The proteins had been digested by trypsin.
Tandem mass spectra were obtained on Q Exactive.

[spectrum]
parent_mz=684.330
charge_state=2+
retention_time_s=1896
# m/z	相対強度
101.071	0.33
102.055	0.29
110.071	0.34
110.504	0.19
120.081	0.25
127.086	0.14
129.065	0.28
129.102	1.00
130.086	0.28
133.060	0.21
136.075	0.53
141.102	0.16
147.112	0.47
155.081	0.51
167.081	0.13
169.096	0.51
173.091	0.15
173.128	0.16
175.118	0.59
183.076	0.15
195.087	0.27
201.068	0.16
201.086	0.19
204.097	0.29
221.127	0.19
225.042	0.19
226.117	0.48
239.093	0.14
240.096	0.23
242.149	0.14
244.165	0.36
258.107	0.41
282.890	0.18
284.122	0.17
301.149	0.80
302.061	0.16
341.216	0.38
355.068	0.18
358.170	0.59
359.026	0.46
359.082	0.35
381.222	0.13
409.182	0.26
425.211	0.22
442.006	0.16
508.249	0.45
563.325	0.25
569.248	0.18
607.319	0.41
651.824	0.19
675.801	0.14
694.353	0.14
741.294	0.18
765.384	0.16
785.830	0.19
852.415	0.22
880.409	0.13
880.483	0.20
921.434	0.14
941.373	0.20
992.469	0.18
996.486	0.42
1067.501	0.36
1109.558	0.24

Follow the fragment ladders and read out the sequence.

Precursor m/z 684.330 at 2+ works out to 1366.645 Da neutral mass.

Reading the y ions from the C-terminus, with water plus a proton (19.018) as the start:
y1 133.060: +114.042 = N
y2 204.097: +71.037 = A
y3 301.149: +97.052 = P
y4 358.170: +57.021 = G
Taking the last y ion from MH+ leaves 1009.48 = a gap (residues unknown)

b ions read from the N-terminal end; the starting point is a proton (1.007):
b2 195.087: +194.080 = a gap that may be G + H (this step gives no order)
b4 409.182: +214.095 = a gap that may be D + V (this step gives no order)
b5 508.249: +99.067 = V
b6 607.319: +99.070 = V
b7 694.353: +87.034 = S
b8 765.384: +71.031 = A
b9 852.415: +87.031 = S
b? 1067.501: +215.086 = a gap that may be N + T, or Q + S (this step gives no order)
Last b -> MH+ - H2O (whole peptide): 282.14 = a gap (residues unknown)

From b 852.415, y 358.170 and the neutral mass: 158.08 = a gap that may be A + S, or G + T (this step gives no order)

That gives [gap 194.080][gap 214.095]VVSAS[gap 158.08]GPAN; these steps do not settle the rest.

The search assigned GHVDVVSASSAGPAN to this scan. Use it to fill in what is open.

GH accounts for the 194.080 gap (calc. 194.080).
VD accounts for the 214.095 gap (calc. 214.095).
SA accounts for the 158.08 gap (calc. 158.069).
The peptide's calculated mass is 1366.648 Da.

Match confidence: almost certain
Peak annotations: 110.071 is Imm-H, 133.060 is y1, 195.087 is b2, 204.097 is y2, 226.117 is AGP internal, 284.122 is y3-17, 301.149 is y3, 358.170 is y4, 409.182 is b4, 508.249 is b5, 607.319 is b6, 694.353 is b7, 765.384 is b8, 852.415 is b9, 921.434 is b10-18, 992.469 is b11-18, 1067.501 is b12